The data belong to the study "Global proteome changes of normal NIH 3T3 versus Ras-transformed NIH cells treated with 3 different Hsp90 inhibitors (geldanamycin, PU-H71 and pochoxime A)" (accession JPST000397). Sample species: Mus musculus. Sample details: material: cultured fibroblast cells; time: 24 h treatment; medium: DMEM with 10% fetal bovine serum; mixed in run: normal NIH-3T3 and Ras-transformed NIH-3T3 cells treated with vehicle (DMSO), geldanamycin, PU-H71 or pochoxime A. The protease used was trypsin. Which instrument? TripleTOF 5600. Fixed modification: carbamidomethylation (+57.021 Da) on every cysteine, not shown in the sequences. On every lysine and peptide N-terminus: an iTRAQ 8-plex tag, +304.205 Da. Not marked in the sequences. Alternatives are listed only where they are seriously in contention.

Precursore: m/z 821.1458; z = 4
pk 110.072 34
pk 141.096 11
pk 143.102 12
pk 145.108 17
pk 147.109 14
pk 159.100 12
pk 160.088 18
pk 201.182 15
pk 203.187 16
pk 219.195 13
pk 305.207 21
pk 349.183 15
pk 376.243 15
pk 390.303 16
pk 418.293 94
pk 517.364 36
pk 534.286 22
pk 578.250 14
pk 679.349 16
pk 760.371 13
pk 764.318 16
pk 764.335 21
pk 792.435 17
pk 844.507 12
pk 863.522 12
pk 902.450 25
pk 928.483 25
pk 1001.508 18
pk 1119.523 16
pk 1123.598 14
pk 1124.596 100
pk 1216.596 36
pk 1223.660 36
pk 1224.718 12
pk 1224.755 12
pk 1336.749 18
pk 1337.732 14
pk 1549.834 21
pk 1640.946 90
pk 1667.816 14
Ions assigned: 349.183 [y3], 578.250 [y5], 764.335 [y6], 1119.523 [y9], 1216.596 [y10], 534.286 [b2], 760.371 [b4], 902.450 [b6], 1001.508 [b7], 1667.816 [b13-18], 110.072 [imm(H)]
Putative IDs:
1. DNPEAAVHIFEGTHENPELIWNDSSR (90%)
PTMs: only the fixed ones; Error: -4.6 ppm; Intensity explained: 24%; Bond coverage: 9 of 25; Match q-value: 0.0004; Organism: Mus musculus; Measured neutral mass: 3280.554 Da